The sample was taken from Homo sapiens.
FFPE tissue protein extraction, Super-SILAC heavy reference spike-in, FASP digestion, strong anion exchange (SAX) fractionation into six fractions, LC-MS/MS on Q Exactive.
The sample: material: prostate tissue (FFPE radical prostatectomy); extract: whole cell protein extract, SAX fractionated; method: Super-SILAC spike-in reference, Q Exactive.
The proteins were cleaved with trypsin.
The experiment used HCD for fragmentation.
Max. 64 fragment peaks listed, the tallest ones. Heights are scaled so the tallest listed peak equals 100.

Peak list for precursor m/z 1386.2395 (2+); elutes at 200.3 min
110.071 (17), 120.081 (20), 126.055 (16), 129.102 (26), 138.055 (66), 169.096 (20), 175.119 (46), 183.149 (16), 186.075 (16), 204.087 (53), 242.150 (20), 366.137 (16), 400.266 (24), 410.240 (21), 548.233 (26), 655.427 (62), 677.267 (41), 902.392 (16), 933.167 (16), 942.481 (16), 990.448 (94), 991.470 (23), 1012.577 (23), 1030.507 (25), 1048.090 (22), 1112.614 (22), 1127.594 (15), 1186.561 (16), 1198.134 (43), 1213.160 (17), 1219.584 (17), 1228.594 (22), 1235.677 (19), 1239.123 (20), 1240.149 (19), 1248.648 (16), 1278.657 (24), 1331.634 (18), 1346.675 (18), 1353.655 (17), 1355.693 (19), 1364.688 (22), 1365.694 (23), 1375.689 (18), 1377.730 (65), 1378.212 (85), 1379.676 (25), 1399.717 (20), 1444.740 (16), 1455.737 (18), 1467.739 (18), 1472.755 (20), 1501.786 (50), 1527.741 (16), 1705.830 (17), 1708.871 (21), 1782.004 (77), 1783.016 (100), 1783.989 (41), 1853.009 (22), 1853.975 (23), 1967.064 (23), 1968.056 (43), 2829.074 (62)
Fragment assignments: 175.119 y1 +R; 400.266 y3 +PK; 655.427 y6 +AIA; 1012.577 y9 +ELD; 1127.594 y10 +D; 1782.004 y16; 1853.009 y17 +A; 1967.064 y18 +N; 1048.090 y19(2+) +K; 1112.614 y20(2+) +E; 548.233 b5; 677.267 b6 +E; 990.448 b9 +KNA; 902.392 b8-NH3; 1377.730 prec-NH3(2+); 120.081 imm. F; 1783.016 y16 13C; 1968.056 y18 13C
Peptide matches:
1) AFEEAEKNAPAIIFIDELDAIAPKR | high
Modifications: none; Molecular formula: C126H199N31O39; Calculated monoisotopic mass: 2770.4541 Da; Intensity explained: 39%; Cleavages seen: 10 of 24; Taxon: Homo sapiens; Order not shown by the fragments: A1-A5, P10-I15, E17-D19, A20-A22, P23-K24